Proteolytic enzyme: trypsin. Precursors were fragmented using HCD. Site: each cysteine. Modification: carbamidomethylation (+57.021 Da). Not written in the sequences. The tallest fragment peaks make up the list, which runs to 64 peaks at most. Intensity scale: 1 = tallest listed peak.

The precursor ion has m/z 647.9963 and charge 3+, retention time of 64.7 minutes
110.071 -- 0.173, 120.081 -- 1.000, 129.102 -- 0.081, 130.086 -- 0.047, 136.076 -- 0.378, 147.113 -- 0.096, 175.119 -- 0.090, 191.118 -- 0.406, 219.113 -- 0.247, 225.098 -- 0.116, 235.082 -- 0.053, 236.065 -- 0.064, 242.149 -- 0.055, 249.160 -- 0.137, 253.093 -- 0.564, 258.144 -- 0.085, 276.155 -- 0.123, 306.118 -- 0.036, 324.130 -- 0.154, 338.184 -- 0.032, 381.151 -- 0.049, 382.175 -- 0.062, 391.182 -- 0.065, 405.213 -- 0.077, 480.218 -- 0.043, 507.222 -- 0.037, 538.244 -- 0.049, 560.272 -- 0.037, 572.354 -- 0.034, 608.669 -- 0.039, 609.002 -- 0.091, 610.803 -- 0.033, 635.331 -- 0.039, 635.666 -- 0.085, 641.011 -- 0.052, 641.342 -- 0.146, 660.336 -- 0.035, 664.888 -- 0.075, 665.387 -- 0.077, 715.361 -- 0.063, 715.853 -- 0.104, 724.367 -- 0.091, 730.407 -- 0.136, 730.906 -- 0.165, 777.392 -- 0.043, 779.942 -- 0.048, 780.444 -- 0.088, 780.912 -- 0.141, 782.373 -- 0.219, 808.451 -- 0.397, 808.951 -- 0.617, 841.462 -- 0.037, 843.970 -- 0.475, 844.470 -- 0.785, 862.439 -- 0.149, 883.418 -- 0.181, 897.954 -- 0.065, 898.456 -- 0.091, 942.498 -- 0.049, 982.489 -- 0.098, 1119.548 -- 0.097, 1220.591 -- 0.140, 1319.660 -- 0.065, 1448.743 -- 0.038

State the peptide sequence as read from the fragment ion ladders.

The precursor sits at m/z 647.9963 with charge 3+, so the neutral mass is 1940.967 Da.

The y-ion series, read from the C-terminus, with a start of 19.018 (water plus a proton):
y1 147.113: +128.095 = K
y2 276.155: +129.042 = E
y3 391.182: +115.027 = D
y4 538.244: +147.062 = F
y6 782.373: +244.129 = a gap that could be F + P, or L/I + M
y7 883.418: +101.045 = T
y8 982.489: +99.071 = V
y9 1119.548: +137.059 = H
y10 1220.591: +101.043 = T
y11 1319.660: +99.069 = V
End of the y ladder to MH+: 622.31 = an unread stretch

b series (read from the N-terminus; start 1.007, a proton):
b2 219.113: +218.106 = a gap that could be A + F
b3 382.175: +163.062 = Y

Across the two ladders, b 382.175 to the complement of y 1319.660: 241.15 = a gap that could be L/I + Q

Together the steps give {218.106}Y{241.15}VTHVT{244.129}FDEK, with each open stretch written as its mass.

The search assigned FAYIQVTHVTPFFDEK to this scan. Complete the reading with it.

218.106: FA, 218.106 by calculation
241.15: IQ, 241.143 by calculation
244.129: PF, 244.121 by calculation
Peptide mass: 1940.967 Da (calculated).

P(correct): 0.99
Fragment ions:
  147.11 y1
  276.16 y2
  391.18 y3
  538.24 y4
  782.37 y6
  883.42 y7
  982.49 y8
  1119.55 y9
  560.27 y9^2+
  1220.59 y10
  610.80 y10^2+
  1319.66 y11
  660.34 y11^2+
  724.37 y12^2+
  780.91 y13^2+
  862.44 y14^2+
  897.95 y15^2+
  219.11 b2
  382.18 b3
  129.10 y1-18
  130.09 y1-17
  258.14 y2-18
  715.36 y12-18^2+
  715.85 y12-17^2+
  191.12 a2
  242.15 int IQ
  338.18 int VTH
  405.21 int YIQ
  507.22 int PFFD
  110.07 immonium H
  120.08 immonium F
  136.08 immonium Y
  898.46 y15^2+ iso1